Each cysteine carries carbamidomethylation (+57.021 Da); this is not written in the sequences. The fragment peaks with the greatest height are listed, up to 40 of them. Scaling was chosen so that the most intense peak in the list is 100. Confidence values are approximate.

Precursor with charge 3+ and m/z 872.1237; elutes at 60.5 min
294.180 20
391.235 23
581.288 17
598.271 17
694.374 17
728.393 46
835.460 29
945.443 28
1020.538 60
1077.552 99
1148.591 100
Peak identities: 294.180 (y2), 581.288 (y5), 598.271 (b6), 694.374 (y6), 835.460 (y16(2+)), 945.443 (b9), 1020.538 (y9), 1077.552 (y10), 1148.591 (y11)
Call: GCPPSVSLFPPLTIAGPQTLSAEFK, probability 90%
Mods: only the fixed ones; Elemental formula: C120H188N28O35S; Bond coverage: 8 of 24; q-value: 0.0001; Protein match: Uncharacterized protein (NEZAVI_LOCUS5331, A0A9P0EEF4); Neutral mass: 2613.349 Da

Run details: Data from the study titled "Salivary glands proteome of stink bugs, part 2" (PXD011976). Sample from Nezara viridula. Conditions of this sample: material: salivary glands; sex and stage: mature female; extract: soluble protein extract, trypsin digest. Digested with trypsin. Data were collected on Q Exactive Plus.